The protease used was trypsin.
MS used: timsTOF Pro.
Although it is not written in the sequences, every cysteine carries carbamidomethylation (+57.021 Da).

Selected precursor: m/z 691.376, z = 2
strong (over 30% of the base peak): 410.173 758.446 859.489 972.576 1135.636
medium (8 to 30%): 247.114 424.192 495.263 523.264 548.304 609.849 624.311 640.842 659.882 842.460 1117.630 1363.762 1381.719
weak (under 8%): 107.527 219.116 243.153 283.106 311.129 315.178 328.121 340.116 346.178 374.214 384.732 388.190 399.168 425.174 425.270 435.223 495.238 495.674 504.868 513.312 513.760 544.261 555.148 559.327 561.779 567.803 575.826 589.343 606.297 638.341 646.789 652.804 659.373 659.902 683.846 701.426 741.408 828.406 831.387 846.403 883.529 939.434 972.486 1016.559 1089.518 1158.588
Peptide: VM(+15.99)YLTPLLSSNK
Est. probability: 0.99
Alternative assignments: n/a
PTMs: oxidation on M2; Formula: C62H104N14O19S; Share of listed intensity explained: 64%; Bond coverage: 6 of 11; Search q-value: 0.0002; Neutral mass: 1380.737 Da
Peak identities:
- y(4), 435.223
- y(5), 548.304
- y(7), 758.446
- y(8), 859.489
- y(9), 972.576
- y(10), 1135.636
- b(2), 247.114
- b(3), 410.173
- b(4), 523.264
- b(5), 624.311
- y(7)-NH3, 741.408
- y(8)-NH3, 842.460
- y(10)-H2O, 1117.630
- y(10)-H2O++, 559.327
- b(3)-CH4SO, 346.178
- b(5)-H2O, 606.297
- b(8)-CH4SO, 883.529
- b(9)-H2O, 1016.559
- a(2), 219.116
- a(4), 495.263
- prec-CH4SO++, 659.373
- int. M(+15.99)YL, 424.192